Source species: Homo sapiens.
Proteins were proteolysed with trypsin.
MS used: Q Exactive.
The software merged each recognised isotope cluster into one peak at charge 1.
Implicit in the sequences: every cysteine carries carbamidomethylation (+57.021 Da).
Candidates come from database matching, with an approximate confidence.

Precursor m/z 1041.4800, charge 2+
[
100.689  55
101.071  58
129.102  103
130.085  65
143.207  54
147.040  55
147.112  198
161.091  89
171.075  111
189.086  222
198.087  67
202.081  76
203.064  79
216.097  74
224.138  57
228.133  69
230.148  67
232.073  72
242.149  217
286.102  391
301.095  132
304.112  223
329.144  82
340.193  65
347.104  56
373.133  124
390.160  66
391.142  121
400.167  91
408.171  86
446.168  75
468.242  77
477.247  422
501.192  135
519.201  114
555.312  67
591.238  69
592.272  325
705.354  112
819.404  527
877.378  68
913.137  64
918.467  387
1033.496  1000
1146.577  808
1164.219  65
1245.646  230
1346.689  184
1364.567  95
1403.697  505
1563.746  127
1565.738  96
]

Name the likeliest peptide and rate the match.
STDSQCGTVIDVNIDCAVK (confidence 0.99)

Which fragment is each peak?
147.112 -> y1+, 477.247 -> y4+, 592.272 -> y5+, 705.354 -> y6+, 819.404 -> y7+, 918.467 -> y8+, 1033.496 -> y9+, 1146.577 -> y10+, 1245.646 -> y11+, 1346.689 -> y12+, 1563.746 -> y14+, 189.086 -> b2+, 304.112 -> b3+, 391.142 -> b4+, 519.201 -> b5+, 129.102 -> y1-H2O+, 130.085 -> y1-NH3+, 171.075 -> b2-H2O+, 286.102 -> b3-H2O+, 373.133 -> b4-H2O+, 501.192 -> b5-H2O+, 161.091 -> a2+, 198.087 -> internal SQ-H2O, 203.064 -> internal DS, 216.097 -> internal SQ, 228.133 -> internal NI, 232.073 -> internal CA, 329.144 -> internal DVN, 446.168 -> internal DCAV, 101.071 -> Q immonium